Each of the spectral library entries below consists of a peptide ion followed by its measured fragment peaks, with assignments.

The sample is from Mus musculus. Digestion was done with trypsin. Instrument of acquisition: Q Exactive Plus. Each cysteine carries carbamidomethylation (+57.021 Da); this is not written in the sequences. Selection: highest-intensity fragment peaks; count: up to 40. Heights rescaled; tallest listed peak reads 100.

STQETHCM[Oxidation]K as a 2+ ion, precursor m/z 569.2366
101.071 : 100 "Q immonium"; 161.091 : 80 "a2";
171.076 : 61 "b2-H2O"; 116.071 : 55;
189.087 : 54 "b2"; 821.326 : 50 "y6";
692.282 : 48 "y5"; 757.325 : 28 "y6-CH4SO";
129.102 : 28 "y1-H2O"; 434.685 : 28;
143.081 : 27; 454.177 : 25 "y3";
537.239 : 24 "parent-CH4SO^2+"; 628.282 : 23 "y5-CH4SO";
868.350 : 23; 84.081 : 22 "K-NH3 immonium";
591.242 : 22 "y4"; 434.192 : 21;
932.366 : 21 "y7-NH3"; 175.118 : 20;
528.230 : 20; 230.112 : 19 "internal TQ";
885.376 : 19; 84.045 : 19 "E-H2O immonium";
517.254 : 17; 444.307 : 17;
147.113 : 17 "y1"; 158.963 : 16;
390.182 : 16 "y3-CH4SO"; 466.685 : 15 "y7-NH3^2+";
130.086 : 15 "y1-NH3"; 299.138 : 15 "b3-H2O";
466.184 : 14 "y7-H2O^2+"; 497.316 : 14;
230.149 : 13 "y2-CH4SO"
Conf.: very strong

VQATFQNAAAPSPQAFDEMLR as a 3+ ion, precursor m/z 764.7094
1290.614 : 100 "y11"; 1106.527 : 53 "y9";
553.766 : 53 "y9^2+"; 881.415 : 51 "y7";
810.378 : 34 "y6"; 159.112 : 30;
226.118 : 27 "internal PQ"; 396.173 : 27;
548.288 : 26 "y4"; 746.372 : 22;
228.134 : 19 "b2"; 1009.469 : 18 "y8";
430.714 : 18; 663.307 : 17 "y5";
394.175 : 16; 187.107 : 16;
596.290 : 16; 169.085 : 16;
789.388 : 14 "b7"; 1194.563 : 14 "y10 13C";
395.189 : 14; 545.251 : 14 "y9-NH3^2+";
1133.579 : 13; 1193.557 : 13 "y10";
175.118 : 12 "y1"; 1166.559 : 12;
860.420 : 12 "b8"; 1272.602 : 11 "y11-H2O";
762.381 : 11; 675.343 : 11 "b6";
299.170 : 11 "b3"; 185.092 : 10 "internal PS";
1273.589 : 10 "y11-NH3"; 297.156 : 10 "internal PQA";
199.180 : 10; 1277.628 : 10;
1362.644 : 10; 684.344 : 10;
633.299 : 9; 217.081 : 9
Conf.: very strong

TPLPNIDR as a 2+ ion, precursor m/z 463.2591
614.324 : 100 "y5"; 86.097 : 82 "L/I immonium";
70.066 : 55 "P immonium"; 327.173 : 28;
185.165 : 26; 72.081 : 26;
183.149 : 26 "internal PL-CO"; 171.113 : 25 "a2";
199.108 : 25 "b2"; 120.081 : 24;
175.119 : 24 "y1"; 129.102 : 23;
84.081 : 17; 136.075 : 17;
307.666 : 17 "y5^2+"; 727.406 : 17 "y6";
360.029 : 16; 571.318 : 13;
653.337 : 12; 312.191 : 11 "b3";
110.071 : 11; 211.145 : 10 "internal PL";
127.086 : 10; 294.180 : 9 "b3-H2O";
147.112 : 9; 321.174 : 9;
287.670 : 8; 517.270 : 8 "y4";
74.061 : 8 "a1"; 234.124 : 8;
144.081 : 8; 155.081 : 7;
84.045 : 7; 88.040 : 7 "D immonium";
213.159 : 6; 359.028 : 6;
430.086 : 6; 359.240 : 6;
123.081 : 5; 556.285 : 5
Conf.: very strong